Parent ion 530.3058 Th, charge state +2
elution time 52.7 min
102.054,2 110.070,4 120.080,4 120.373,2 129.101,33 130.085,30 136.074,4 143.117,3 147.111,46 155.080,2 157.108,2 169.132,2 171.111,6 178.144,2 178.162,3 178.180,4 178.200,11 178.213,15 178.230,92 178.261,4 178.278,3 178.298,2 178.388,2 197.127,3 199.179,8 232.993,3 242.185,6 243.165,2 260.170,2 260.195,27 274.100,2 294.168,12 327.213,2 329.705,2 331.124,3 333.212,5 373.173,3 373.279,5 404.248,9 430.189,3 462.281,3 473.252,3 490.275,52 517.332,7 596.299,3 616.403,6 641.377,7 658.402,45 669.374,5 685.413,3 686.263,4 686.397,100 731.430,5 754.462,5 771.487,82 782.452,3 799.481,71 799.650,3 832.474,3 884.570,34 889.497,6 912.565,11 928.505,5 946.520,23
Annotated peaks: 129.101: y1-H2O, 130.085: y1-NH3, 143.117: a2, 147.111: y1, 171.111: b2, 333.212: y3, 404.248: y4, 517.332: y5, 616.403: y6, 731.430: y7, 832.474: y8, 889.497: y9, 928.505: y10-H2O, 946.520: y10
Hits:
#1 IGGTDVIASVK (confidence 99%)
Calculated mass: 1058.5972 Da
Mass error: -0.1 ppm
Intensity explained: 22%
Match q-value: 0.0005
Stretches of unproven order: S9-V10

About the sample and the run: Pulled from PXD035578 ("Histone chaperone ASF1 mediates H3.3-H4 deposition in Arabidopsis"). Sample species: Arabidopsis thaliana. Recorded for this sample: strain: Col-0; method: IP-MS, 140 min gradient, Orbitrap. The digest was prepared with trypsin. Note that fragmentation was by HCD.